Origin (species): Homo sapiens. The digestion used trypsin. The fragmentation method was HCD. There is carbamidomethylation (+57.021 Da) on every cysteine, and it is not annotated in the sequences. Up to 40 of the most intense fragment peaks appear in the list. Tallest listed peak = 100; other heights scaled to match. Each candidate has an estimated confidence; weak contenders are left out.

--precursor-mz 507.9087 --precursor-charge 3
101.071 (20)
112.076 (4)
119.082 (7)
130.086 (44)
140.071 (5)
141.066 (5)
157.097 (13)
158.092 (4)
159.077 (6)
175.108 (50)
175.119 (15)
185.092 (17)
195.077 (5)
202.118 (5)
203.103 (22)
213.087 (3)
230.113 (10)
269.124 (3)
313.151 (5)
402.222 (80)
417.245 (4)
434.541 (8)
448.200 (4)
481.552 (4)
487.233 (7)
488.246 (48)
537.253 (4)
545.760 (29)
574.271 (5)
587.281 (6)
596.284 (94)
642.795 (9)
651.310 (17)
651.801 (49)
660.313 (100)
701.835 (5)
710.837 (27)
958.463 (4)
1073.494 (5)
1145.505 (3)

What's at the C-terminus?
It is arginine (R).

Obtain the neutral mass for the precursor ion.
It is 1520.704 Da, since (m/z − 1.00728) × 3 gives that value.

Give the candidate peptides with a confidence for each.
{"TTQTDGDTRELER": "99%"}

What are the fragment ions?
m/z 101.071: imm. Q
m/z 158.092: y1-NH3
m/z 175.108: a2
m/z 175.119: y1
m/z 185.092: b2-H2O
m/z 202.118: int(TQ-CO)
m/z 203.103: b2
m/z 230.113: int(TQ)
m/z 313.151: b3-H2O
m/z 402.222: y6²⁺
m/z 417.245: y3
m/z 488.246: y8²⁺
m/z 545.760: y9²⁺
m/z 587.281: y10-H2O²⁺
m/z 596.284: y10²⁺
m/z 651.310: y11-H2O²⁺
m/z 651.801: y11-NH3²⁺
m/z 660.313: y11²⁺
m/z 701.835: y12-H2O²⁺
m/z 710.837: y12²⁺
m/z 958.463: y8-NH3
m/z 1073.494: y9-NH3